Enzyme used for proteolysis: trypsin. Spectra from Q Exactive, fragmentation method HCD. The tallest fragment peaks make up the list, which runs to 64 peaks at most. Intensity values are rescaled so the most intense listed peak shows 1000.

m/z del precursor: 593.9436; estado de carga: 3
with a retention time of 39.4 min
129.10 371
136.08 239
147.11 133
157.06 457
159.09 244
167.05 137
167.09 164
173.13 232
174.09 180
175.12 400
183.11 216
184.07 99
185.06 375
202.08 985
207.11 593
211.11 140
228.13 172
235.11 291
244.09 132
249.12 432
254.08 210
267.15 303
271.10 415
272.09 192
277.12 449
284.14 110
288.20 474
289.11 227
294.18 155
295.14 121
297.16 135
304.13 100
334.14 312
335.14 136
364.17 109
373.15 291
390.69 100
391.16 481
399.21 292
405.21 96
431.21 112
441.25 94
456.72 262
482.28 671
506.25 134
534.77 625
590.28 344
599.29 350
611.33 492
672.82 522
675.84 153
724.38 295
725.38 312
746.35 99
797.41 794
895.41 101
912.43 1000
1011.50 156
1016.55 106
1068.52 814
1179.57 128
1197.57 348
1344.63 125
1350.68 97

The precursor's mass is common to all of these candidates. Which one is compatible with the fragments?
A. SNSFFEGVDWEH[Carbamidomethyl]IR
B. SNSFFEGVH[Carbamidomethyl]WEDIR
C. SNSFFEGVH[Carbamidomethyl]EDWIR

A = SNSFFEGVDWEH[Carbamidomethyl]IR. b and y ions that find a matching peak: 19 for A, 15 for B and 15 for C.

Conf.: fairly confident
Fragment assignments: 912.43 is y6, 202.08 is b2, 1068.52 is y8, 797.41 is y5, 482.28 is y3, 534.77 is y8^2+, 207.11 is internal-SF-CO, 672.82 is y10^2+, 611.33 is y4, 288.20 is y2, 277.12 is internal-FE, 249.12 is internal-FE-CO, 271.10 is b3-H2O, 175.12 is y1, 185.06 is b2-NH3, 599.29 is y9^2+, 1197.57 is y9, 590.28 is y9-H2O^2+, 334.14 is internal-FEG, 267.15 is internal-FF-CO, 399.21 is y5^2+, 235.11 is internal-SF, 456.72 is y6^2+, 159.09 is immonium W, 289.11 is b3, 272.09 is b3-NH3, 174.09 is a2, 1011.50 is y7, 506.25 is y7^2+, 1344.63 is y10, 295.14 is internal-FF, 895.41 is y6-NH3, 390.69 is y5-NH3^2+, 184.07 is b2-H2O, 746.35 is y11^2+